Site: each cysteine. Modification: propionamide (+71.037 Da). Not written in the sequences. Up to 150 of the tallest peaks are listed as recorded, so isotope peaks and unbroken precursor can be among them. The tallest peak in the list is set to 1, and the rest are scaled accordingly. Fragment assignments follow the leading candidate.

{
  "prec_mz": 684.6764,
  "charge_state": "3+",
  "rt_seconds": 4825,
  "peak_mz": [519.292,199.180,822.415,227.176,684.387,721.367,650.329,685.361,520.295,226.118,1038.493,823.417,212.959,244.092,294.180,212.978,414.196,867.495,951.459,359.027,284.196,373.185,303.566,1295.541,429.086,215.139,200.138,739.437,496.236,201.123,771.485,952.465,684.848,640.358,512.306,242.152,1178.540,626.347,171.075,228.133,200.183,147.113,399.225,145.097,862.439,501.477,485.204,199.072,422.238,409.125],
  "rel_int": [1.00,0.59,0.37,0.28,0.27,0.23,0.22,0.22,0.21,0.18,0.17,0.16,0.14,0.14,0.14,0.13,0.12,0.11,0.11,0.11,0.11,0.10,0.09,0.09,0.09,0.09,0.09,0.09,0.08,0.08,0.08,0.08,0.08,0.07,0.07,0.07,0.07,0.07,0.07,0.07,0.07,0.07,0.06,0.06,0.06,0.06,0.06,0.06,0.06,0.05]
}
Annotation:
147.11 → y1 +K
294.18 → y2 +F
422.24 → y4 +GA
519.29 → y5 +P
650.33 → y6 +M
721.37 → y7 +A
822.42 → y8 +T
951.46 → y9 +E
1038.49 → y10 +S
227.18 → b2 +II
284.20 → b3 +G
512.31 → b5 +LD
640.36 → b6 +Q
739.44 → b7 +V
867.50 → b9 +AG
199.18 → a2
200.14 → QV-CO internal
226.12 → PGA internal
228.13 → QV internal
244.09 → DQ internal
373.19 → PGAF internal
399.23 → IGLD internal
414.20 → GLDQ internal
200.18 → a2 isotope
520.30 → y5 isotope
823.42 → y8 isotope
952.47 → y9 isotope
Likeliest peptide: IIGLDQVAGM[Oxidation]SETAMPGAFK (99%)
PTMs: oxidation on M10
Chemical formula: C89H146N22O29S2
Calculated monoisotopic mass: 2051.0067 Da
Precursor error: +0.3 ppm
Cleavages seen: 15 of 19
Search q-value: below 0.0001
Organism: Bos taurus
Residues the ladder does not order: L4-D5, A8-G9, G17-A18

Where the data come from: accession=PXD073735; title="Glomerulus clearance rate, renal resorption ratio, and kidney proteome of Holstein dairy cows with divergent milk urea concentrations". Sample source (organism): Bos taurus. Sample conditions: strain: German Holstein; material: kidney cortex and medulla; medium: total mixed ration, 15% crude protein. Proteolytic enzyme: trypsin. What were the spectra measured on? Q Exactive HF.